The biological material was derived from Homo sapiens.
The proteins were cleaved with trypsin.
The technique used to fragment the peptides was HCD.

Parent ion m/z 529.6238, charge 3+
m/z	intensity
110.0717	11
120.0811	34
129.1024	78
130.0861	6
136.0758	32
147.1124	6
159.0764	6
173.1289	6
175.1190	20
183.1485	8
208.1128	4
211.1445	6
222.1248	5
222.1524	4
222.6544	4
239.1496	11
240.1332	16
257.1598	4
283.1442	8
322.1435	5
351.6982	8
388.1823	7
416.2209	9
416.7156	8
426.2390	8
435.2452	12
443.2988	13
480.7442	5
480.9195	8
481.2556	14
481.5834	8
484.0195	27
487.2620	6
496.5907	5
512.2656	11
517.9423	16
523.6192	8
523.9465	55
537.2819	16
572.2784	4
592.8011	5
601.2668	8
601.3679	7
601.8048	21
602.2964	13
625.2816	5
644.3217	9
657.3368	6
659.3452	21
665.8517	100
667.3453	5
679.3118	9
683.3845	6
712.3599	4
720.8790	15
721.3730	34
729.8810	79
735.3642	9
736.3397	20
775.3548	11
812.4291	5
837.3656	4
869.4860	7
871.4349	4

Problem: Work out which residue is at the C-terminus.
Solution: Arginine [R].

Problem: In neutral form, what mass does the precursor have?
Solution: The neutral mass is 1585.850 Da, from (m/z − 1.00728) × 3.

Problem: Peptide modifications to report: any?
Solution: Nope.

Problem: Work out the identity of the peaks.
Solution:
120.08  b2-H2O^2
175.12  y1
222.12  y3-NH3^2
239.15  b2-H2O
240.13  b2-NH3
257.16  b2
351.70  y5^2
416.22  y6^2
480.74  y7^2
523.62  prec-H2O^3
523.95  prec-NH3^3
537.28  y8^2
572.28  y4-NH3
592.80  y9-H2O^2
601.80  y9^2
657.34  y10-NH3^2
665.85  y10^2
720.88  y11-H2O^2
721.37  y11-NH3^2
729.88  y11^2

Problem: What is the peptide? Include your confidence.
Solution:
* KQKELEELERER | confident, 99%

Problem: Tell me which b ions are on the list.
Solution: b2.